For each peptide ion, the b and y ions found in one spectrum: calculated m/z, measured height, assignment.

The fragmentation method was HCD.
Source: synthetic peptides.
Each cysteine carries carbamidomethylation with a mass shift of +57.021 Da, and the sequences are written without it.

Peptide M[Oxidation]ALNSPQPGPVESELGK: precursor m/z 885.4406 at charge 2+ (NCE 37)
- 147.113/7 y1
- 204.134/18 y2
- 219.080/61 b2
- 317.218/14 y3
- 332.164/50 b3
- 446.207/7 b4
- 533.293/16 y5
- 662.336/18 y6
- 858.457/15 y8
- 915.478/11 y9
- 1012.531/100 y10
- 1237.642/14 y12

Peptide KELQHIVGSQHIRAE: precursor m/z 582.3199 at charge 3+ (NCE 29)
- 148.060/64 y1
- 219.098/7 y2
- 258.145/11 b2
- 313.174/35 y5(2+)
- 318.677/45 b5(2+)
- 371.229/10 b3
- 375.219/59 b6(2+)
- 377.204/4 y6(2+)
- 420.720/11 y7(2+)
- 424.753/43 b7(2+)
- 449.230/35 y8(2+)
- 453.264/11 b8(2+)
- 488.283/57 y4
- 496.780/12 b9(2+)
- 498.765/56 y9(2+)
- 555.307/32 y10(2+)
- 560.809/20 b10(2+)
- 623.836/74 y11(2+)
- 625.342/72 y5
- 629.339/19 b11(2+)
- 636.346/96 b5
- 685.881/12 b12(2+)
- 687.865/14 y12(2+)
- 744.408/65 y13(2+)
- 749.430/28 b6
- 753.400/16 y6
- 808.929/88 y14(2+)
- 840.432/17 y7
- 848.499/13 b7
- 897.454/100 y8
- 996.522/76 y9
- 1109.606/14 y10
- 1120.611/8 b10
- 1246.665/5 y11

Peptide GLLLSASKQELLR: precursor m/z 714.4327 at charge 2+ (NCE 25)
- 171.113/13 b2
- 175.119/20 y1
- 284.197/98 b3
- 288.203/7 y2
- 397.281/19 b4
- 401.287/11 y3
- 472.780/4 y8(2+)
- 484.313/14 b5
- 516.296/37 y9(2+)
- 530.330/9 y4
- 555.350/8 b6
- 572.838/70 y10(2+)
- 629.380/73 y11(2+)
- 642.382/6 b7
- 658.388/31 y5
- 685.922/7 y12(2+)
- 770.477/5 b8
- 786.483/22 y6
- 873.515/49 y7
- 898.536/4 b9
- 944.552/42 y8
- 1027.578/7 b10
- 1031.584/100 y9
- 1140.662/4 b11
- 1144.668/30 y10
- 1253.746/8 b12
- 1257.753/5 y11

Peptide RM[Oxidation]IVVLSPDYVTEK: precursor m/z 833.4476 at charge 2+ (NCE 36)
- 147.113/62 y1
- 276.155/27 y2
- 377.203/100 y3
- 408.244/6 b7(2+)
- 476.271/17 y4
- 516.296/4 b4
- 615.365/25 b5
- 639.335/31 y5
- 728.449/31 b6
- 815.481/55 b7
- 851.415/16 y7
- 938.447/6 y8
- 1027.560/85 b9
- 1190.624/28 b10

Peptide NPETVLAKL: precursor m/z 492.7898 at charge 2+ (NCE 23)
- 132.102/36 y1
- 212.103/15 b2
- 260.197/22 y2
- 331.234/20 y3
- 341.146/10 b3
- 427.243/15 b8(2+)
- 435.768/100 y8(2+)
- 442.193/8 b4
- 444.318/34 y4
- 541.262/9 b5
- 543.386/12 y5
- 644.434/27 y6
- 654.346/15 b6
- 725.383/23 b7
- 773.477/20 y7
- 870.529/5 y8

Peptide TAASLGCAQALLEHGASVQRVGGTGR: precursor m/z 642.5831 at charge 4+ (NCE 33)
- 173.092/100 b2
- 175.119/3 y1
- 244.129/30 b3
- 331.161/16 b4
- 351.704/1 y7(2+)
- 363.204/1 y11(3+)
- 382.211/2 y12(3+)
- 415.733/1 y8(2+)
- 427.897/8 y13(3+)
- 444.245/4 b5
- 447.231/3 y5
- 470.911/2 y14(3+)
- 501.267/1 b6
- 508.606/5 y15(3+)
- 508.783/5 y10(2+)
- 544.302/5 y11(2+)
- 546.299/9 y6
- 546.301/9 y16(3+)
- 569.980/11 y17(3+)
- 572.813/34 y12(2+)
- 612.666/9 y18(3+)
- 636.345/29 y19(3+)
- 641.342/50 y13(2+)
- 689.689/25 y20(3+)
- 705.863/46 y14(2+)
- 708.696/89 y21(3+)
- 712.354/1 b14(2+)
- 746.390/22 y22(3+)
- 762.406/57 y15(2+)
- 775.401/15 y23(3+)
- 779.397/1 b24(3+)
- 799.080/10 y24(3+)
- 818.948/44 y16(2+)
- 854.466/51 y17(2+)
- 918.495/28 y18(2+)
- 954.014/27 y19(2+)
- 1034.029/7 y20(2+)
- 1062.540/18 y21(2+)
- 1119.082/1 y22(2+)

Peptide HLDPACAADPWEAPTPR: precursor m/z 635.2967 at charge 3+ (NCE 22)
- 235.640/8 y4(2+)
- 272.172/3 y2
- 347.652/10 b6(2+)
- 366.177/3 b3
- 383.171/25 b7(2+)
- 418.690/8 b8(2+)
- 470.272/34 y4
- 477.246/100 y8(2+)
- 524.729/16 b10(2+)
- 534.267/13 b5
- 534.759/17 y9(2+)
- 541.309/27 y5
- 617.769/9 b11(2+)
- 670.352/28 y6
- 682.290/12 b12(2+)
- 694.298/17 b6
- 717.809/8 b13(2+)
- 765.335/12 b7
- 836.372/19 b8
- 856.431/16 y7
- 951.399/85 b9
- 953.484/53 y8
- 1048.452/3 b10
- 1068.511/15 y9
- 1234.531/3 b11
- 1434.611/3 b13

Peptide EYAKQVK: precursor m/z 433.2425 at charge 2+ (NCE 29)
- 147.113/75 y1
- 246.181/25 y2
- 287.190/29 y5(2+)
- 368.721/46 y6(2+)
- 374.240/32 y3
- 502.335/44 y4
- 573.372/100 y5

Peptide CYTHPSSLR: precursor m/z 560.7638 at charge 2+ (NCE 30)
- 175.119/24 y1
- 231.637/4 y4(2+)
- 324.101/14 b2
- 348.693/12 y6(2+)
- 425.149/13 b3
- 559.320/100 y5
- 562.208/7 b4
- 696.379/28 y6
- 797.426/37 y7

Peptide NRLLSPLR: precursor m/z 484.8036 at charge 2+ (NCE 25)
- 175.119/100 y1
- 271.151/24 b2
- 288.203/1 y2
- 292.679/1 b5(2+)
- 341.206/9 b6(2+)
- 384.235/4 b3
- 385.256/10 y3
- 397.748/2 b7(2+)
- 427.782/4 y7(2+)
- 472.288/20 y4
- 497.319/13 b4
- 584.352/22 b5
- 585.372/20 y5
- 698.456/34 y6
- 794.488/57 b7

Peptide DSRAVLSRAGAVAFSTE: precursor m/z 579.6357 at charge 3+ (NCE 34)
- 148.060/100 y1
- 203.066/2 b2
- 249.108/39 y2
- 336.140/5 y3
- 359.167/3 b3
- 430.204/1 b4
- 443.249/2 b8(2+)
- 478.767/1 b9(2+)
- 507.278/1 b10(2+)
- 542.797/11 b11(2+)
- 592.331/33 b12(2+)
- 627.849/79 b13(2+)
- 654.351/1 y13(2+)
- 701.383/51 b14(2+)
- 729.389/5 b7
- 744.900/29 b15(2+)
- 795.423/14 b16(2+)